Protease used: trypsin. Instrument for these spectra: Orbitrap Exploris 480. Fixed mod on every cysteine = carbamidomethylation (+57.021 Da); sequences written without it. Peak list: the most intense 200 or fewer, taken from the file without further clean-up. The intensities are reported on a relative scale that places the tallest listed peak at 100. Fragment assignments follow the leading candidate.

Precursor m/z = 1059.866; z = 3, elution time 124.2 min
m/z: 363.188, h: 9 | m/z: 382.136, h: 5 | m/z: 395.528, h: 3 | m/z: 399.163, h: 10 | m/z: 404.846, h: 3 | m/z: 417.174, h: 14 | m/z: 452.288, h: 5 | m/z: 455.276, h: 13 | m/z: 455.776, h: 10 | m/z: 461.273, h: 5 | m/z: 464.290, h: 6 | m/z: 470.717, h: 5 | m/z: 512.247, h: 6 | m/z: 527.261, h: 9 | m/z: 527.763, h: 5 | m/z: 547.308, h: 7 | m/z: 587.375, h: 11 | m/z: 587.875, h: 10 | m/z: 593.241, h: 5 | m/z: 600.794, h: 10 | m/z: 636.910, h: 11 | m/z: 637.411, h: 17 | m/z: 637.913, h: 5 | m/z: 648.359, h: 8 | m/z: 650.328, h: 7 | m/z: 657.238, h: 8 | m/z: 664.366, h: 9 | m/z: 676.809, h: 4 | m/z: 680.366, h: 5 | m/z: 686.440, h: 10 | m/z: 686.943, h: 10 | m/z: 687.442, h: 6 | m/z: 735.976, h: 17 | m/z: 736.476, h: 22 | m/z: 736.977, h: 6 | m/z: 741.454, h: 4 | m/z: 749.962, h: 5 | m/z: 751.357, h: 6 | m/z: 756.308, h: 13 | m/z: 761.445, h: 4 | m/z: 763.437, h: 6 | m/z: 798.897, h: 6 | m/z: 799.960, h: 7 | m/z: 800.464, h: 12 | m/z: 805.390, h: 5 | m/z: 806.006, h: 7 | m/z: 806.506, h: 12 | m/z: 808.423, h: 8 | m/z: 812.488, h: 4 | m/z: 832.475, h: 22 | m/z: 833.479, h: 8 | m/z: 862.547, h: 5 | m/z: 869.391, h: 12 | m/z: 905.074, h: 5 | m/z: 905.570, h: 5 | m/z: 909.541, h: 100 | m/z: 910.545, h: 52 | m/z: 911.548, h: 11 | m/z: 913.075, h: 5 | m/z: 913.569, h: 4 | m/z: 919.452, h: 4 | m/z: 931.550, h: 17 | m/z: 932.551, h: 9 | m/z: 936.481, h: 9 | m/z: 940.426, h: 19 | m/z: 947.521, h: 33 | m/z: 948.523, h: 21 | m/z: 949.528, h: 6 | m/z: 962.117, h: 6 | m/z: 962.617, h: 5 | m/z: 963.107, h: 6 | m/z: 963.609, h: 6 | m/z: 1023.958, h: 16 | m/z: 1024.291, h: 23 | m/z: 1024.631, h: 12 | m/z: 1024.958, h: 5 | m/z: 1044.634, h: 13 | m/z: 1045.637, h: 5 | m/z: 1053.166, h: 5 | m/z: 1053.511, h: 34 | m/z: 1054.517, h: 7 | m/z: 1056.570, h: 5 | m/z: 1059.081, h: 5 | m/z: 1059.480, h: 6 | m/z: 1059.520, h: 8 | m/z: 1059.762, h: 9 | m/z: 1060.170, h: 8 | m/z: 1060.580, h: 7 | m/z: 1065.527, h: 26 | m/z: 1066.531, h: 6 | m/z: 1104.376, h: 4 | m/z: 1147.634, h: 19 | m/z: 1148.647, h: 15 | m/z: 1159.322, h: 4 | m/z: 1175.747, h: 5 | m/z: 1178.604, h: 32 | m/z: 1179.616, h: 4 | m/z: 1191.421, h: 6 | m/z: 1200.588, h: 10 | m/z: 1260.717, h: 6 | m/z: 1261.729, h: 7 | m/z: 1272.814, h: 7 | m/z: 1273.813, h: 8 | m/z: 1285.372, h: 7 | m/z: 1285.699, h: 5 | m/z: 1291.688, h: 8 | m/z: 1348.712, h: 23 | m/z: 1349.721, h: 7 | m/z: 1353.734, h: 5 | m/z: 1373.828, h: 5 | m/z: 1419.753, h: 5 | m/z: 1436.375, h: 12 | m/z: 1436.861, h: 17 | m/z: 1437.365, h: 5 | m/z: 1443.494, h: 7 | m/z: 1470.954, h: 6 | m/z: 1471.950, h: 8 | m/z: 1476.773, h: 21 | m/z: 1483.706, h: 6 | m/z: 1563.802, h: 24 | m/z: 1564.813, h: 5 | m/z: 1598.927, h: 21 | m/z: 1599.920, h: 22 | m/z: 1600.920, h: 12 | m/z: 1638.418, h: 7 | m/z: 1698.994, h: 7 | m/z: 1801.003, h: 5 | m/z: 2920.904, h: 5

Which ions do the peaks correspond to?
464.29 (y4), 680.37 (y6), 808.42 (y7), 936.48 (y8), 1065.53 (y9), 1178.60 (y10), 1291.69 (y11), 1348.71 (y12), 1419.75 (y13), 1476.77 (y14), 1563.80 (y15), 657.24 (b6), 756.31 (b7), 869.39 (b8), 940.43 (b9), 1053.51 (b10), 1200.59 (b11), 919.45 (y8-NH3), 593.24 (b6-CH4SO), 805.39 (b8-CH4SO), 1483.71 (b14-H2O), 1054.52 (b10 iso1), 1066.53 (y9 iso1), 1179.62 (y10 iso1), 1349.72 (y12 iso1), 1564.81 (y15 iso1)

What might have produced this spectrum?
  AAM(+15.99)M(+15.99)GYVLALFVDSLSGAGLIEQQESFLGK (very high)

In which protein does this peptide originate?
Lhc-like protein Lhl3 (Lhl3, Q5W9T2), residues 168 to 197 (not unique: other genes encoding it, 1).